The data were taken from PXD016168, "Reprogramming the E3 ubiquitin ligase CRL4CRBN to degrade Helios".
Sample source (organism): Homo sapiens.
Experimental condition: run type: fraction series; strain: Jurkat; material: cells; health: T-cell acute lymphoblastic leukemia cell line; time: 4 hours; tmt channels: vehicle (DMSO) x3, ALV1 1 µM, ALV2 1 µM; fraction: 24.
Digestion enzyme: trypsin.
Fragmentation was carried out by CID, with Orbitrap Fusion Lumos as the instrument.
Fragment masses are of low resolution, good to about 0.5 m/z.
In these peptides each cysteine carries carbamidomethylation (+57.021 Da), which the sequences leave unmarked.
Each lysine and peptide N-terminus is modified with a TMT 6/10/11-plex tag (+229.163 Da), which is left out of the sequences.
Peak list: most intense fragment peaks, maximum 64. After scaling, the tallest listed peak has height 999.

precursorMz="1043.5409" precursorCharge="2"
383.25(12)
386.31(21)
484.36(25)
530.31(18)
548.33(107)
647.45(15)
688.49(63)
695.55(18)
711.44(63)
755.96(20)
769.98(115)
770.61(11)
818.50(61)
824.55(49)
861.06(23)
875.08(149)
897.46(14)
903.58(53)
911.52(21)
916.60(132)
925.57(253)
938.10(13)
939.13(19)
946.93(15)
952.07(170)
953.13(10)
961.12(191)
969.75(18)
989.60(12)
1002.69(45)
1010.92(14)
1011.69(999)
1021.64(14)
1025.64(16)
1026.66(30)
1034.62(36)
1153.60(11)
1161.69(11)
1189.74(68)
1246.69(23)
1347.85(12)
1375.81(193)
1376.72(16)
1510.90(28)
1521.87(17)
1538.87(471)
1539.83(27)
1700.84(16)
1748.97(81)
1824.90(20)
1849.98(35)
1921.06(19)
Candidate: RPVLETTYGEYPLTAM(ox), probability 99%
Formula: C91[13C]4H149N20[15N]O29S | Monoisotopic mass: 2085.0655 Da | Mass error: +0.8 ppm | Matched intensity: 63% | Bonds covered: 13 of 15 | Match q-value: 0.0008 | Protein match: WD repeat-containing protein 74 (WDR74, Q6RFH5) | Observed mass: 2085.067 Da | Termini: one end was not made by the enzyme | Stretches of unproven order: P2-L4
Peak labels:
383.25(12) = unknown
386.31(21) = b1
484.36(25) = unknown
530.31(18) = unknown
548.33(107) = y5
647.45(15) = unknown
688.49(63) = b10++
695.55(18) = b4
711.44(63) = y6
755.96(20) = unknown
769.98(115) = b11++
770.61(11) = unknown
818.50(61) = b12++
824.55(49) = b5
861.06(23) = unknown
875.08(149) = b13++
897.46(14) = unknown
903.58(53) = unknown
911.52(21) = unknown
916.60(132) = b14-H2O++
925.57(253) = b6
938.10(13) = unknown
939.13(19) = unknown
946.93(15) = unknown
952.07(170) = b15-H2O++
953.13(10) = unknown
961.12(191) = b15++
969.75(18) = unknown
989.60(12) = unknown
1002.69(45) = unknown
1010.92(14) = unknown
1011.69(999) = unknown
1021.64(14) = unknown
1025.64(16) = unknown
1026.66(30) = b7
1034.62(36) = parent-H2O++
1153.60(11) = unknown
1161.69(11) = unknown
1189.74(68) = b8
1246.69(23) = b9
1347.85(12) = unknown
1375.81(193) = b10
1376.72(16) = b10 M+1
1510.90(28) = a11
1521.87(17) = b11-NH3
1538.87(471) = b11
1539.83(27) = b11 M+1
1700.84(16) = unknown
1748.97(81) = b13
1824.90(20) = unknown
1849.98(35) = b14
1921.06(19) = b15